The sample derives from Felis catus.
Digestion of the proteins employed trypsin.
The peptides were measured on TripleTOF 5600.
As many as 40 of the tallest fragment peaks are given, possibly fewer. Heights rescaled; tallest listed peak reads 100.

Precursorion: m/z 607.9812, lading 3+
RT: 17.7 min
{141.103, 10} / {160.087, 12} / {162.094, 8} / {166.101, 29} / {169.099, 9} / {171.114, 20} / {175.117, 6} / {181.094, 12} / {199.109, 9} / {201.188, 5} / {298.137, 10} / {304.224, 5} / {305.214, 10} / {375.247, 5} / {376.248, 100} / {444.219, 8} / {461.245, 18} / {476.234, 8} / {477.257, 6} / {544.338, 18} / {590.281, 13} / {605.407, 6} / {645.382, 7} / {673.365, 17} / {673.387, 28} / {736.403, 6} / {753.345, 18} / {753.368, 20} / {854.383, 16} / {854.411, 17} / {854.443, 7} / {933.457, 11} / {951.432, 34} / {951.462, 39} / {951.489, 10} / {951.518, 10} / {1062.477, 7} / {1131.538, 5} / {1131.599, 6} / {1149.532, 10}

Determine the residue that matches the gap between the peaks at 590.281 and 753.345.
The residue matching the gap of 163.064 is tyrosine (Y), residue mass 163.063.

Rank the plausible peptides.
1) [+304.2054]-APAEPTPTYETGQR, very high, 99%

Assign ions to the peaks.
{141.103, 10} [n/a] / {160.087, 12} [n/a] / {162.094, 8} [n/a] / {166.101, 29} [n/a] / {169.099, 9} [n/a] / {171.114, 20} [PT-CO internal] / {175.117, 6} [y1] / {181.094, 12} [n/a] / {199.109, 9} [PT internal] / {201.188, 5} [n/a] / {298.137, 10} [PAE internal] / {304.224, 5} [n/a] / {305.214, 10} [n/a] / {375.247, 5} [n/a] / {376.248, 100} [b1] / {444.219, 8} [y4-NH3] / {461.245, 18} [y4] / {476.234, 8} [y8(2+)] / {477.257, 6} [n/a] / {544.338, 18} [b3] / {590.281, 13} [y5] / {605.407, 6} [n/a] / {645.382, 7} [a4] / {673.365, 17} [n/a] / {673.387, 28} [b4] / {736.403, 6} [n/a] / {753.345, 18} [y6] / {753.368, 20} [n/a] / {854.383, 16} [n/a] / {854.411, 17} [y7] / {854.443, 7} [n/a] / {933.457, 11} [y8-H2O] / {951.432, 34} [n/a] / {951.462, 39} [y8] / {951.489, 10} [n/a] / {951.518, 10} [n/a] / {1062.477, 7} [n/a] / {1131.538, 5} [y10-H2O] / {1131.599, 6} [n/a] / {1149.532, 10} [y10]

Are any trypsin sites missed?
Zero.